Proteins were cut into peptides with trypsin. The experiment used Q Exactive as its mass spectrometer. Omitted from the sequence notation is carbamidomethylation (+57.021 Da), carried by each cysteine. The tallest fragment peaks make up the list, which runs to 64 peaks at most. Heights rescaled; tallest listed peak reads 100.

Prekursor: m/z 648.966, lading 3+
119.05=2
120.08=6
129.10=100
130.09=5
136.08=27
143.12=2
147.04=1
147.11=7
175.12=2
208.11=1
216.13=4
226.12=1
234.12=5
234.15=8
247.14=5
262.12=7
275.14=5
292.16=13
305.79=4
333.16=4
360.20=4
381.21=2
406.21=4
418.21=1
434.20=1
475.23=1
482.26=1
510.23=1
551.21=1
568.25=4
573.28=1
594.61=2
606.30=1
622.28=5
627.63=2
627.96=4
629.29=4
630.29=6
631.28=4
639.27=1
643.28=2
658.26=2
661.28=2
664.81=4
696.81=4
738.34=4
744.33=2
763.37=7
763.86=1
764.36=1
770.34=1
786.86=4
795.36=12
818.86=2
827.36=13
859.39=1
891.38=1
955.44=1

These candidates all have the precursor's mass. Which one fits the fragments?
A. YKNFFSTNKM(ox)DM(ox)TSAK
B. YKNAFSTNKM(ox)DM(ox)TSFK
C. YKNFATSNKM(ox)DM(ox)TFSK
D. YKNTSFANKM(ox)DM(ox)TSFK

YKNFATSNKM(ox)DM(ox)TFSK (C). Matched ions (b and y): 6 for A, 11 for B, 13 for C and 10 for D.

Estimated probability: 99%
Annotated peaks:
ion	m/z
immonium F	120.08
y1-H2O	129.10
y1-NH3	130.09
immonium Y	136.08
y1	147.11
y2-H2O	216.13
y2	234.15
b2-NH3	275.14
b2	292.16
int NFA	333.16
y3	381.21
b3	406.21
int NFAT	434.20
y4	482.26
y8++	510.23
y15+++	594.61
b5-H2O	606.30
precursor-CH4SO+++	627.63
precursor-CH4SO+++ 13C	627.96
y5	629.29
precursor-NH3+++	643.28
y11++	661.28
y12-CH4SO++	664.81
y12++	696.81
y13-CH4SO++	738.34
y6	744.33
y13++	770.34
b7-NH3	795.36
y14-NH3++	818.86
y14++	827.36
b15-NH3++	891.38